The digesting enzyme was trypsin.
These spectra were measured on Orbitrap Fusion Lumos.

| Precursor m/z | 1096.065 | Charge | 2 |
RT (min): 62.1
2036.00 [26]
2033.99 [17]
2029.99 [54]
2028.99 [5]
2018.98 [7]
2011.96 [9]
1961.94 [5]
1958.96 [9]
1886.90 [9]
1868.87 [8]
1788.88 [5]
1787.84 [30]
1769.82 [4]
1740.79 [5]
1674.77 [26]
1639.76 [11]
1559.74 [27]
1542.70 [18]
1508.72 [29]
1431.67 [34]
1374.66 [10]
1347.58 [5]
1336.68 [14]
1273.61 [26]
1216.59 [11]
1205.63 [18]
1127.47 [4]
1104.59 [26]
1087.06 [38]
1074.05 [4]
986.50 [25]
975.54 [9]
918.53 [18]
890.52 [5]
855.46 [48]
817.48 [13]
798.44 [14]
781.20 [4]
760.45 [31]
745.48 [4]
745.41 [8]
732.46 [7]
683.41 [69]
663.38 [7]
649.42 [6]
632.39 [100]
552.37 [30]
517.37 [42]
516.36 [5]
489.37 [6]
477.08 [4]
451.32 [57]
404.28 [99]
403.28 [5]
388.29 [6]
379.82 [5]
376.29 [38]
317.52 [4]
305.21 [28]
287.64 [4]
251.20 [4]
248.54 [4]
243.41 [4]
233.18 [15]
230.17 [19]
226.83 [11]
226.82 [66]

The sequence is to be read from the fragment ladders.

With m/z 1096.065 and charge 2+, the precursor has a neutral mass of 2190.115 Da.

y series from the C-terminal end, starting value H2O + H+ (19.018):
y1 451.32: +432.30 = K(+304.21)
y2 552.37: +101.05 = T
y3 683.41: +131.04 = M
y4 798.44: +115.03 = D
y5 855.46: +57.02 = G
y6 986.50: +131.04 = M
y8 1216.59: +230.09 = a gap that may be E + T, or M + V (this step gives no order)
y9 1273.61: +57.02 = G
y10 1374.66: +101.05 = T
y11 1431.67: +57.01 = G
y12 1559.74: +128.07 = Q
y13 1674.77: +115.03 = D
y14 1787.84: +113.07 = L/I
What is left from the last y ion to MH+: 403.28 = V with the terminal +304.21

b-ion ladder, read starting at the N-terminus, from a single proton (1.007):
b1 404.28: +403.27 = V with the terminal +304.21
b2 517.37: +113.09 = L/I
b3 632.39: +115.02 = D
b4 760.45: +128.06 = Q
b5 817.48: +57.03 = G
b6 918.53: +101.05 = T
b7 975.54: +57.01 = G
b8 1104.59: +129.05 = E
b9 1205.63: +101.04 = T
b10 1336.68: +131.05 = M
b12 1508.72: +172.04 = a gap that may be D + G (this step gives no order)
b13 1639.76: +131.04 = M
Last b -> MH+ - H2O (whole peptide): 533.35 = a gap that may be K(+304.21) + T (this step gives no order)

Match = (tmtpro)-VIDQGTGETMGDMTK(tmtpro), mass (calc.) = 2190.116 Da. Note that the steps do not separate L from I.

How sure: high
Fragment annotation: 305.21 (whole tag) | 376.29 (a1) | 404.28 (b1) | 451.32 (y1) | 489.37 (a2) | 517.37 (b2) | 552.37 (y2) | 632.39 (b3) | 683.41 (y3) | 732.46 (a4) | 760.45 (b4) | 798.44 (y4) | 817.48 (b5) | 855.46 (y5) | 890.52 (a6) | 918.53 (b6) | 975.54 (b7) | 986.50 (y6) | 1087.06 (precursor-18(2+)) | 1104.59 (b8) | 1205.63 (b9) | 1216.59 (y8) | 1273.61 (y9) | 1336.68 (b10) | 1374.66 (y10) | 1431.67 (y11) | 1508.72 (b12) | 1542.70 (y12-17) | 1559.74 (y12) | 1639.76 (b13) | 1674.77 (y13) | 1787.84 (y14)